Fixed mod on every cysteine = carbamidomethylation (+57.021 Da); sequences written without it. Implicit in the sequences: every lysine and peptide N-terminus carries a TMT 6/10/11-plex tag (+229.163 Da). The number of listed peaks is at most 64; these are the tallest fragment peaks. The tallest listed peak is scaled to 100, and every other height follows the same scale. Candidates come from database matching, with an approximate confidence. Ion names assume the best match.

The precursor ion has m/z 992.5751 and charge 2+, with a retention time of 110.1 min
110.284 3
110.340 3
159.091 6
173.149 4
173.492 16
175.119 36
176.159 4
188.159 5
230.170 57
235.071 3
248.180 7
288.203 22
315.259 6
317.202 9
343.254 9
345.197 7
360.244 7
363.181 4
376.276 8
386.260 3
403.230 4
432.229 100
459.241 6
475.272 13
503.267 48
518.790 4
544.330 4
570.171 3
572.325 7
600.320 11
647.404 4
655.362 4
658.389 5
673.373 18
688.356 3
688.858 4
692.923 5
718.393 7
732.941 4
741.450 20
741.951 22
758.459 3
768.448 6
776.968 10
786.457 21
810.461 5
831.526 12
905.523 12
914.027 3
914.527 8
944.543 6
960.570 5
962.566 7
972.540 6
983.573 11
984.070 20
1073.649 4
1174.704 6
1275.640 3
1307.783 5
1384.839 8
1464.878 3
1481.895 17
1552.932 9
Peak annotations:
175.119  y1
230.170  cleaved tag
317.202  b1
432.229  b2
475.272  a3
503.267  b3
572.325  a4
600.320  b4
647.404  y3
692.923  y10++
732.941  y11-NH3++
741.450  y11++
741.951  y11++ M+1
768.448  y12-NH3++
776.968  y12++
810.461  b6
831.526  y5
905.523  b13++
960.570  y6
983.573  precursor-H2O++
984.070  precursor-NH3++
1073.649  y7
1174.704  y8
1384.839  y10
1464.878  y11-NH3
1481.895  y11
1552.932  y12
Peptide call: SDAPPLTLEAIKDR [firm]
Monoisotopic mass: 1983.1406 Da
Precursor error: -2.5 ppm
Matched intensity: 66%
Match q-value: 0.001
Observed mass: 1983.136 Da
Order not shown by the fragments: P5-L6, A10-I11, K12-D13

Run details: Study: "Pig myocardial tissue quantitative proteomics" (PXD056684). The sample under study is from Sus scrofa domesticus. enzyme=trypsin. Peptides were fragmented with HCD and the spectra were recorded on Orbitrap Fusion.